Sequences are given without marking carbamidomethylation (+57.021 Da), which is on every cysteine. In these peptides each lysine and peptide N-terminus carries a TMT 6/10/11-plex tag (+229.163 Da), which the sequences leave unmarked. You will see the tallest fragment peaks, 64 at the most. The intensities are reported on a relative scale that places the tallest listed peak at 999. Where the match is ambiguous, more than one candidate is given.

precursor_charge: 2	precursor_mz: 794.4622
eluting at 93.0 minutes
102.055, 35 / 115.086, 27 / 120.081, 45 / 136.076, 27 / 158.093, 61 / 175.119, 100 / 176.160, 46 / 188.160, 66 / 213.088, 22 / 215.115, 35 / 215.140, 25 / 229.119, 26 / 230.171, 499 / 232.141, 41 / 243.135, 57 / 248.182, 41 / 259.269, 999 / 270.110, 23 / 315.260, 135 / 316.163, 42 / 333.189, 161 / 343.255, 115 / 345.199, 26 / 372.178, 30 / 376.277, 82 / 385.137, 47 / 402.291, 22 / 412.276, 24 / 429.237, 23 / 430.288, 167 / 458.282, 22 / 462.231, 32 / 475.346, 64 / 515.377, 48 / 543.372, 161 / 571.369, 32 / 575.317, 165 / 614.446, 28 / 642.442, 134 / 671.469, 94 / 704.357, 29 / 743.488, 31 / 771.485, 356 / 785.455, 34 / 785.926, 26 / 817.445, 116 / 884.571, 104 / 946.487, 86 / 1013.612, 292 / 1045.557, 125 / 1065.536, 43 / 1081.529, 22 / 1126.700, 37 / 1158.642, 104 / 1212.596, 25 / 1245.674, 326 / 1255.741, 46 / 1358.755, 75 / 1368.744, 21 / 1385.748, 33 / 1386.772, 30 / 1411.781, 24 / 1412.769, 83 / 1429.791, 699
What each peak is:
175.12: y1 +R
232.14: y2 +G
333.19: y3 +T
462.23: y4 +E
575.32: y5 +L
704.36: y6 +E
817.45: y7 +L
946.49: y8 +E
1045.56: y9 +V
1158.64: y10 +L
1245.67: y11 +S
343.26: b1 +L
430.29: b2 +S
543.37: b3 +L
642.44: b4 +V
771.49: b5 +E
884.57: b6 +L
1013.61: b7 +E
1126.70: b8 +L
1255.74: b9 +E
158.09: y1-NH3
215.12: y2-NH3
316.16: y3-NH3
412.28: b2-H2O
315.26: a1
402.29: a2
515.38: a3
614.45: a4
743.49: a5
785.46: precursor-H2O++
215.14: int EL-CO
229.12: int VE
243.14: int EL
372.18: int ELE
429.24: int SLVE
102.06: imm(E)
230.17: cleaved tag
Best match: LSLVELELETGR [99%]
Modifications: only the fixed ones; Bonds covered: 11 of 11; Source protein: Uncharacterized RNA pseudouridine synthase YhcT (yhcT, P54604); Residues: 223-234; Observed mass: 1586.910 Da; Order not shown by the fragments: none

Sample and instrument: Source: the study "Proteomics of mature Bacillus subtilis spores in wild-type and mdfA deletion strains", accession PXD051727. organism=Bacillus subtilis PY79. Sample conditions: strain: PY79; material: mature spores; extract: high pH reversed-phase peptide fraction; fraction: 3. Proteins were cut into peptides with trypsin. Data acquired on Orbitrap Fusion.